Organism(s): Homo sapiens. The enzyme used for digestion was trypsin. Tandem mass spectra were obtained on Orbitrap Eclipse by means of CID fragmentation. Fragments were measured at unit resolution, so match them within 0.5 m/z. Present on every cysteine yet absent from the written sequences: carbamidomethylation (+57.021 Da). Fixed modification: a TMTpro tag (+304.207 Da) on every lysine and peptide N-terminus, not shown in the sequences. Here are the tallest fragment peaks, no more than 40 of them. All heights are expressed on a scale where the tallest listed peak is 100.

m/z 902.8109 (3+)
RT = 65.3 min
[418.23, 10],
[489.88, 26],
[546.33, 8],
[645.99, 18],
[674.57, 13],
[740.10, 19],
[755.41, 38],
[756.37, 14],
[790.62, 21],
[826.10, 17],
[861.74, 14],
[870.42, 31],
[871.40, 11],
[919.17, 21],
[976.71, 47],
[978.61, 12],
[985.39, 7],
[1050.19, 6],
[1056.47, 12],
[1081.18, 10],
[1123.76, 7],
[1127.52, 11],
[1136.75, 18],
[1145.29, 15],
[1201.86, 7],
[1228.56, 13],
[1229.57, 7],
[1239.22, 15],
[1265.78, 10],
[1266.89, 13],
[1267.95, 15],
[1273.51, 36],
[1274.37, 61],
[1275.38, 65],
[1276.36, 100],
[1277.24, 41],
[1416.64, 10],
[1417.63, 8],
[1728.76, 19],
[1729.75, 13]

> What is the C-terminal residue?
Residue: arginine (R).

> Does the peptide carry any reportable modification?
Negative.

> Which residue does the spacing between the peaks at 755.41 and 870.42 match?
The difference is 115.01, which corresponds to aspartate (D), residue mass 115.03.

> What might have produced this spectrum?
LQKPSQGMTAADDFFQGTR
Conf.: near certain, 99%
Alternatives: none found

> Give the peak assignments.
b13²⁺	976.71
y6	755.41
y7	870.42
b3²⁺	489.88
b9²⁺	790.62
b12²⁺	919.17
b8²⁺	740.10
y16	1728.76
b6²⁺	645.99
b10²⁺	826.10
y18²⁺	1145.29
y6 isotope	756.37
b11²⁺	861.74
y16 isotope	1729.75
b18²⁺	1266.89
b7²⁺	674.57
y11	1228.56
b3	978.61
y9	1056.47
y7 isotope	871.40
y10	1127.52
y13	1416.64
y17²⁺	1081.18
b1	418.23
y13 isotope	1417.63
b2	546.33
y8	985.39
b15²⁺	1123.76
y11 isotope	1229.57
b14²⁺	1050.19

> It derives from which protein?
Dihydropyrimidinase-related protein 1 (CRMP1, Q14194), residues 76 to 94.

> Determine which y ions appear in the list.
y6, y7, y8, y9, y10, y11, y13, y16, y17 and y18.

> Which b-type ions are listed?
b1, b2, b3, b6, b7, b8, b9, b10, b11, b12, b13, b14, b15 and b18.